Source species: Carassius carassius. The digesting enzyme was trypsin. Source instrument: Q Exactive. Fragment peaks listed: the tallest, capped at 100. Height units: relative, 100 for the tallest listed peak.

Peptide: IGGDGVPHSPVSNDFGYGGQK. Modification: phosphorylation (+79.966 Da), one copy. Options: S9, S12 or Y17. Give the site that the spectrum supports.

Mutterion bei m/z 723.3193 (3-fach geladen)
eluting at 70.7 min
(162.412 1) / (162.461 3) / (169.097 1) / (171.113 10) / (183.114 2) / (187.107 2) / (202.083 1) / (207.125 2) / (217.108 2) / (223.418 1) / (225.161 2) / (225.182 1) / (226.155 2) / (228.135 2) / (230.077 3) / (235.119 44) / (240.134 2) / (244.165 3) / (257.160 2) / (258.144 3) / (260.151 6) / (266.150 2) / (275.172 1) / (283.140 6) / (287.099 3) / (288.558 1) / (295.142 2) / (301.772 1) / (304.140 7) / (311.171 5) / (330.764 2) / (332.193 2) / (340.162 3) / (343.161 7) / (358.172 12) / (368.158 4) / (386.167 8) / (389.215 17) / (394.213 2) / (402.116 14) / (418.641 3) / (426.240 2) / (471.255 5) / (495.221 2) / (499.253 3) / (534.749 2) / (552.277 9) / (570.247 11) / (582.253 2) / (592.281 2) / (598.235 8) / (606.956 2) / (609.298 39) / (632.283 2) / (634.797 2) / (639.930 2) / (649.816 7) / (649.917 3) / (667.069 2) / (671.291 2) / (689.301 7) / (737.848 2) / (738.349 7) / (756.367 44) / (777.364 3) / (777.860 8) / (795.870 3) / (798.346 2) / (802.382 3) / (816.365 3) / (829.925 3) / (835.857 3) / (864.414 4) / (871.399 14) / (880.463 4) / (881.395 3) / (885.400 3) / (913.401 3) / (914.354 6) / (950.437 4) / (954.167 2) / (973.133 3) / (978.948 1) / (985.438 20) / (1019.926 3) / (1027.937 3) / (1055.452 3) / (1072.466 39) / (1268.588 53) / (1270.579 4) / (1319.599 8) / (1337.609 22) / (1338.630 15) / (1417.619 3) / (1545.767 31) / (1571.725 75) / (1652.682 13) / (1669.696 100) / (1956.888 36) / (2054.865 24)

S9 bears the modification, and the peptide is IGGDGVPHS(+79.97)PVSNDFGYGGQK. S9 accounts for y12++ at 634.797, y10 at 1072.466 and y12 at 1268.588, which S12 cannot do. Checked against y7 at 756.367, y10 at 1072.466 and y12 at 1268.588: S9 fits, no fit for Y17.

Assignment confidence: 99%
Peaks accounted for: 169.097 is internal-VS-H2O; 171.113 is b2; 187.107 is internal-VS; 202.083 is internal-SN; 207.125 is internal-PH-CO; 228.135 is b3; 230.077 is internal-ND; 235.119 is internal-PH; 257.160 is y2-H2O; 258.144 is y2-NH3; 275.172 is y2; 287.099 is internal-GGDG; 332.193 is y3; 343.161 is b4; 368.158 is internal-FGY; 389.215 is y4; 402.116 is internal-PHS(+79.97); 471.255 is a6; 499.253 is b6; 552.277 is y5; 592.281 is y6-NH3; 598.235 is internal-PHS(+79.97)PV; 609.298 is y6; 634.797 is y12++; 737.848 is y14-H3PO4++; 756.367 is y7; 802.382 is b9-H3PO4; 864.414 is y17-H3PO4++; 871.399 is y8; 913.401 is y17++; 950.437 is y19-H3PO4++; 978.948 is y20-H3PO4++; 985.438 is y9; 1027.937 is y20++; 1055.452 is y10-NH3; 1072.466 is y10; 1268.588 is y12; 1337.609 is y13-H3PO4; 1571.725 is y15-H3PO4; 1652.682 is y15-NH3; 1669.696 is y15; 1956.888 is y20-H3PO4; 2054.865 is y20